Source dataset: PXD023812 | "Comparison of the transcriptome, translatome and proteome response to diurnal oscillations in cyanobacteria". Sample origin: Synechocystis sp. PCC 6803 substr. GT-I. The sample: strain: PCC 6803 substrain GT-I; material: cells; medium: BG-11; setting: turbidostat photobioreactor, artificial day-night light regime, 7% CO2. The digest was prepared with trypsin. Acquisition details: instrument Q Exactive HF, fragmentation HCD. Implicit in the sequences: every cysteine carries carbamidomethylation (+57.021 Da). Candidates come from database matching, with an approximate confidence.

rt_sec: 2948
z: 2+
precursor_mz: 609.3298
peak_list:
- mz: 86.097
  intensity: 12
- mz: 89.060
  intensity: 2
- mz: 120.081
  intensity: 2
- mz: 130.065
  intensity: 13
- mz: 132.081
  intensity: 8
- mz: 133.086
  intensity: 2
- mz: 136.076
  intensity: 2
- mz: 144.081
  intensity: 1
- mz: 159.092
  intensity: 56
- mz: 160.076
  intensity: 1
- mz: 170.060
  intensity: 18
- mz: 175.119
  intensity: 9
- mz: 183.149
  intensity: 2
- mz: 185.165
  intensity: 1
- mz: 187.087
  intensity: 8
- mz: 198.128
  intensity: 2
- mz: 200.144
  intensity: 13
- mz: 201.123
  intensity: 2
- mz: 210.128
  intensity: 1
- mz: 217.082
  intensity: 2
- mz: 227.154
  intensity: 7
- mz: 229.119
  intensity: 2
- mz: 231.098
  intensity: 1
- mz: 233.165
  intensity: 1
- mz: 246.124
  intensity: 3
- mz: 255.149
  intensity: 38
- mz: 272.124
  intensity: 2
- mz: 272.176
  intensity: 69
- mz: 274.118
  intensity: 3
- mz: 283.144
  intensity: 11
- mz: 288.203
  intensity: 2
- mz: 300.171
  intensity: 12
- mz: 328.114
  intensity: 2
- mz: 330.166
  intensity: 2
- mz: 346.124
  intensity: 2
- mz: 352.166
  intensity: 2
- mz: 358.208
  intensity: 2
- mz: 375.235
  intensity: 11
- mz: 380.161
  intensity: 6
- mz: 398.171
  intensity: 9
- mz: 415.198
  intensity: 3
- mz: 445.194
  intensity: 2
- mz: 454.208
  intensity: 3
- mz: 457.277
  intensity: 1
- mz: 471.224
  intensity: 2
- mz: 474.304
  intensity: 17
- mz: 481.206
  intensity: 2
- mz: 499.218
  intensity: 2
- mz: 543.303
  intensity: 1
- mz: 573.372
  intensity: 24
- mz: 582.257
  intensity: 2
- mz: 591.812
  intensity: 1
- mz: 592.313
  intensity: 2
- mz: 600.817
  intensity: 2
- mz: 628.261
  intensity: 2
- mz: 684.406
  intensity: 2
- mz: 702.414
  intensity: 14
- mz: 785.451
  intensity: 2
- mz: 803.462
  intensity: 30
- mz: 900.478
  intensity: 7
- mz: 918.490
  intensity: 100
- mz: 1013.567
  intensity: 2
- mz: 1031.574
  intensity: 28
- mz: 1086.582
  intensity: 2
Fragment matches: 175.119 y1, 288.203 y2, 375.235 y3, 474.304 y4, 573.372 y5, 702.414 y6, 803.462 y7, 918.490 y8, 1031.574 y9, 300.171 b2, 415.198 b3, 358.208 y3-NH3, 457.277 y4-NH3, 684.406 y6-H2O, 785.451 y7-H2O, 900.478 y8-H2O, 1013.567 y9-H2O, 272.176 a2, 600.817 p-NH3 2+, 201.123 internal-SL, 217.082 internal-DT, 229.119 internal-LD, 231.098 internal-TE, 328.114 internal-DTE-H2O, 330.166 internal-LDT, 346.124 internal-DTE, 445.194 internal-DTEV, 86.097 Imm-L/I, 159.092 Imm-W
Peptide: WLDTEVVSLR (confident)
Elemental formula: C55H88N14O17
Calculated monoisotopic mass: 1216.6452 Da
Share of listed intensity explained: 70%
Bond coverage: 9 of 9
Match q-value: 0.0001
Neutral mass: 1216.645 Da
Order not shown by the fragments: none